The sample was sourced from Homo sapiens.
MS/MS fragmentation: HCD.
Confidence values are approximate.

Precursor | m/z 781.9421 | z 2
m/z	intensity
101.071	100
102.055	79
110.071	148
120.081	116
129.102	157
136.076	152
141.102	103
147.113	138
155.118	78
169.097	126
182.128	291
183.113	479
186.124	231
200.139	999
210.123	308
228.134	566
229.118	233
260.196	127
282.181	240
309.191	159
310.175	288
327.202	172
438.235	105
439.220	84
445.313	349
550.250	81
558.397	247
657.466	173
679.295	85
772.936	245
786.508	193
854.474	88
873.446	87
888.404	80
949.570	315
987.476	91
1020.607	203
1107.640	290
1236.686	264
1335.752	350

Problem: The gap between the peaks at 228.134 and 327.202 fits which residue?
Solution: The peaks are 99.068 apart, matching valine (V) with residue mass 99.068.

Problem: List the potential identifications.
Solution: QVVESAYEVIKLKG (secure, 99%)

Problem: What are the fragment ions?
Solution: 101.071: a1; 102.055: Imm-E; 136.076: Imm-Y; 186.124: y2-H2O; 200.139: a2; 210.123: b2-H2O; 228.134: b2; 229.118: internal VE; 309.191: b3-H2O; 310.175: b3-NH3; 327.202: b3; 438.235: b4-H2O; 439.220: b4-NH3; 445.313: y4; 558.397: y5; 657.466: y6; 772.936: prec-H2O++; 786.508: y7; 888.404: b8-H2O; 949.570: y8; 987.476: b9-H2O; 1020.607: y9; 1107.640: y10; 1236.686: y11; 1335.752: y12